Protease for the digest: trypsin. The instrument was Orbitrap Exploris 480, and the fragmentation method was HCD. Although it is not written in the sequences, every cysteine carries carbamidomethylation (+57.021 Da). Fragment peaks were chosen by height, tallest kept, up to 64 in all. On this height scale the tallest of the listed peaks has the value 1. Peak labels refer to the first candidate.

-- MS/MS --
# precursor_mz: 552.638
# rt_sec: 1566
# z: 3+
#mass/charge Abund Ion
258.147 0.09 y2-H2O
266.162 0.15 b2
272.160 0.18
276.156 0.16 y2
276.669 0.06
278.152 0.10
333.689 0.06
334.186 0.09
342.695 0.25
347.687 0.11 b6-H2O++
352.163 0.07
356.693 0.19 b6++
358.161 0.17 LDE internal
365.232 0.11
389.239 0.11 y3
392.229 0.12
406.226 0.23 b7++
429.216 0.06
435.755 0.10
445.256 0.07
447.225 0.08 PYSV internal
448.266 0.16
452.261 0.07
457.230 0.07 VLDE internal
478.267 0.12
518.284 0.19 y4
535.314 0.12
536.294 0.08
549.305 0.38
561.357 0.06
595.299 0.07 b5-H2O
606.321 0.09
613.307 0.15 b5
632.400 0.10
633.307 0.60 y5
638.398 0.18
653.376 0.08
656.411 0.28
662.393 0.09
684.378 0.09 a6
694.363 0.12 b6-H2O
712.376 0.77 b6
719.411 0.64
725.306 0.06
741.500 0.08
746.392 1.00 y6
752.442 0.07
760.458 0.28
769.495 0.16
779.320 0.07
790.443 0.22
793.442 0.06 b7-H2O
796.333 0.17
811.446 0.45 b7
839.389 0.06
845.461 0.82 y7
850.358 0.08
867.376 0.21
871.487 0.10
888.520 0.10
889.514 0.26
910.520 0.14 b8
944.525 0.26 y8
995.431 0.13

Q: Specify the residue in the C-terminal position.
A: That is lysine (K).

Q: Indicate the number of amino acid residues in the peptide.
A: 14 residues in total.

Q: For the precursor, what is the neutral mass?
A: (m/z − 1.00728) × 3 = 1654.892 Da.

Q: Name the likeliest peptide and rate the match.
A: KHPYSVVVLDEIEK (0.99)
Another precursor seems to contribute: GNMGHLDAAAGITGLMK, 3+, precursor 552.94. Ions: y2 278.152, y5 549.305, y6 662.393, y7 719.411, b7 725.306, y8 790.443, b9 867.376, b11 995.431